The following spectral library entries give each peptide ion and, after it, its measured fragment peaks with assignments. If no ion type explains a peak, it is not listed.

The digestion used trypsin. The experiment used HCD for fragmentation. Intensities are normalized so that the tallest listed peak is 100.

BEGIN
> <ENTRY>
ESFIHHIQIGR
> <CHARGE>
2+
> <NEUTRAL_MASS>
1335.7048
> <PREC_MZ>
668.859
m/e & RA & Ion \\
110.071 & 100 & imm. H \\
120.081 & 17 & imm. F \\
175.119 & 48 & y(1)+ \\
189.087 & 16 & a(2)+ \\
346.141 & 11 & b(3)-H2O+ \\
430.747 & 15 & y(7)++ \\
473.284 & 10 & y(4)+ \\
586.367 & 15 & y(5)+ \\
659.861 & 12 & p-H2O++ \\
723.427 & 45 & y(6)+ \\
860.486 & 30 & y(7)+ \\
END
How sure: high, 99%

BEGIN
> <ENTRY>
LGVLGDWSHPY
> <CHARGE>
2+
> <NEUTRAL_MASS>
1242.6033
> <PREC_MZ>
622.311
m/e & RA & Ion \\
110.071 & 81 & imm. H \\
143.118 & 16 & a(2)+ \\
159.092 & 12 & imm. W \\
171.113 & 70 & b(2)+ \\
235.119 & 11 & HP internal \\
270.181 & 100 & b(3)+ \\
279.134 & 59 & y(2)+ \\
286.140 & 11 & LGD internal \\
398.182 & 19 & y(3)-H2O+ \\
411.177 & 11 & WSH internal \\
416.193 & 27 & y(3)+ \\
503.225 & 13 & y(4)+ \\
689.304 & 24 & y(5)+ \\
804.332 & 18 & y(6)+ \\
861.352 & 96 & y(7)+ \\
974.437 & 66 & y(8)+ \\
1130.527 & 29 & y(10)+ \\
END
How sure: high, 99%

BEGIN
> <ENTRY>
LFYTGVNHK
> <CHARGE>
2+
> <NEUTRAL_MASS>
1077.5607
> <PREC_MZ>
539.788
m/e & RA & Ion \\
110.071 & 15 & imm. H \\
120.081 & 95 & imm. F \\
129.102 & 6 & y(1)-H2O+ \\
136.076 & 48 & imm. Y \\
147.113 & 6 & y(1)+ \\
233.165 & 100 & a(2)+ \\
237.123 & 6 & YT-CO internal \\
252.110 & 8 & NH internal \\
261.160 & 32 & b(2)+ \\
265.118 & 5 & YT internal \\
266.161 & 11 & y(2)-H2O+ \\
283.144 & 12 & FY-CO internal \\
284.172 & 20 & y(2)+ \\
311.139 & 3 & FY internal \\
328.180 & 3 & y(6)++ \\
380.206 & 4 & y(3)-H2O+ \\
381.189 & 8 & y(3)-NH3+ \\
398.215 & 19 & y(3)+ \\
408.199 & 3 & GVNH internal \\
409.712 & 3 & y(7)++ \\
497.282 & 4 & y(4)+ \\
537.280 & 5 & y(5)-NH3+ \\
554.305 & 28 & y(5)+ \\
637.342 & 5 & y(6)-H2O+ \\
638.325 & 8 & y(6)-NH3+ \\
655.353 & 50 & y(6)+ \\
800.406 & 12 & y(7)-H2O+ \\
801.389 & 11 & y(7)-NH3+ \\
818.416 & 64 & y(7)+ \\
965.484 & 17 & y(8)+ \\
END
How sure: high, 99%

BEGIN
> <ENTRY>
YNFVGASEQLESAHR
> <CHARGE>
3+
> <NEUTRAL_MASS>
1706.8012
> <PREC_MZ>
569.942
m/e & RA & Ion \\
101.071 & 9 & imm. Q \\
102.055 & 9 & imm. E \\
110.071 & 5 & imm. H \\
120.081 & 29 & imm. F \\
129.066 & 6 & GA internal \\
136.076 & 100 & imm. Y \\
157.097 & 6 & VG internal \\
175.119 & 15 & y(1)+ \\
216.098 & 6 & GAS internal \\
217.082 & 7 & SE internal \\
219.150 & 20 & FV-CO internal \\
234.124 & 10 & NF-CO internal \\
247.145 & 5 & FV internal \\
250.119 & 9 & a(2)+ \\
261.087 & 17 & b(2)-NH3+ \\
262.118 & 5 & NF internal \\
278.114 & 54 & b(2)+ \\
304.166 & 6 & FVG internal \\
312.178 & 9 & y(2)+ \\
327.131 & 6 & SEQ-H2O internal \\
345.140 & 8 & SEQ internal \\
383.216 & 9 & y(3)+ \\
412.207 & 5 & y(7)-NH3++ \\
425.183 & 12 & b(3)+ \\
470.248 & 29 & y(4)+ \\
528.757 & 10 & y(9)++ \\
592.788 & 13 & y(11)++ \\
599.291 & 41 & y(5)+ \\
642.322 & 7 & y(12)++ \\
712.374 & 36 & y(6)+ \\
823.409 & 9 & y(7)-NH3+ \\
840.433 & 26 & y(7)+ \\
969.477 & 12 & y(8)+ \\
1056.509 & 18 & y(9)+ \\
1184.567 & 27 & y(11)+ \\
END
How sure: high, 99%